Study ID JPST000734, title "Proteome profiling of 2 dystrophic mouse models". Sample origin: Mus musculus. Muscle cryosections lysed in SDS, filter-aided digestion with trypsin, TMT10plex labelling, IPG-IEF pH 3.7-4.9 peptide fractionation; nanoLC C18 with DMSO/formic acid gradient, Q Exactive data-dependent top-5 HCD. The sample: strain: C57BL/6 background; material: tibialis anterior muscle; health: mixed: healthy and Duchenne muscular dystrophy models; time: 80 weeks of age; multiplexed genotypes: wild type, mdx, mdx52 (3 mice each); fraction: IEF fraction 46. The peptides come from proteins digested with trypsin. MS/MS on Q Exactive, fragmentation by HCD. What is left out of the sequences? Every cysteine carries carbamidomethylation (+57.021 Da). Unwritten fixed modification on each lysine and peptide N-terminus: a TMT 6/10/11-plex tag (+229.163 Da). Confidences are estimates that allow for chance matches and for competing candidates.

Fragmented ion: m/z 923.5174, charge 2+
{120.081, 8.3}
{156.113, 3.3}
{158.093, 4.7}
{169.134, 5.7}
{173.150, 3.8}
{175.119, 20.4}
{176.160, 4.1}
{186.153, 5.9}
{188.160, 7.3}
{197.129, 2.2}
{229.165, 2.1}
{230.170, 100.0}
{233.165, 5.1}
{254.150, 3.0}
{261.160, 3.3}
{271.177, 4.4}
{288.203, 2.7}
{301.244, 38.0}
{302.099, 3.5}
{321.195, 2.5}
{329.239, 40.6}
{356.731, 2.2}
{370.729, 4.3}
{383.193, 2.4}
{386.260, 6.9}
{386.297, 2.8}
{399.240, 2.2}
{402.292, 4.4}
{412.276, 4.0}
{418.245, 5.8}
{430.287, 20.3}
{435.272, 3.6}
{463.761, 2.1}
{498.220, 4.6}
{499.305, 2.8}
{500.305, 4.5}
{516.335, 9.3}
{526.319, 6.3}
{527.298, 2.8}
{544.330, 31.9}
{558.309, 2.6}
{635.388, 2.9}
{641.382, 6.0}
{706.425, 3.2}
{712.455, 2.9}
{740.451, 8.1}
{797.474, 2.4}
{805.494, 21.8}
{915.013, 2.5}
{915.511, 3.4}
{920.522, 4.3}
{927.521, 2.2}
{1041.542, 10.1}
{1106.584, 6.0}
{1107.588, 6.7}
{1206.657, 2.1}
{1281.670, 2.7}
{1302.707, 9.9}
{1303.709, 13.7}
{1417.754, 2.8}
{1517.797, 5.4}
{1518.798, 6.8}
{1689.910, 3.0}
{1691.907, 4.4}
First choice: VTNPVGEDVASIFLR
Certainty: 99%
Mods: only the fixed ones; Elemental formula: C80[13C]4H137N20[15N]O25; Error: +0.2 ppm; Share of listed intensity explained: 86%; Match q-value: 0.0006; Organism: Mus musculus; Precursor neutral mass: 1845.020 Da; Residues the ladder does not order: S11-I12
Annotated peaks:
  175.119 y1
  288.203 y2
  435.272 y3
  635.388 y5
  706.425 y6
  805.494 y7
  920.522 y8
  1106.584 y10
  1302.707 y12
  1517.797 y14
  329.239 b1
  430.287 b2
  544.330 b3
  641.382 b4
  740.451 b5
  797.474 b6
  1041.542 b8
  158.093 y1-17
  271.177 y2-17
  418.245 y3-17
  412.276 b2-18
  526.319 b3-18
  527.298 b3-17
  301.244 a1
  402.292 a2
  516.335 a3
  712.455 a5
  915.013 prec-17^2
  169.134 int(PV-28)
  197.129 int(PV)
  233.165 int(IF-28)
  254.150 int(PVG)
  261.160 int(IF)
  302.099 int(GED)
  383.193 int(PVGE)
  498.220 int(PVGED)
  120.081 F immonium
  230.170 cleaved tag
  915.511 prec-17^2 isotope
  1107.588 y10 isotope
  1303.709 y12 isotope
  1518.798 y14 isotope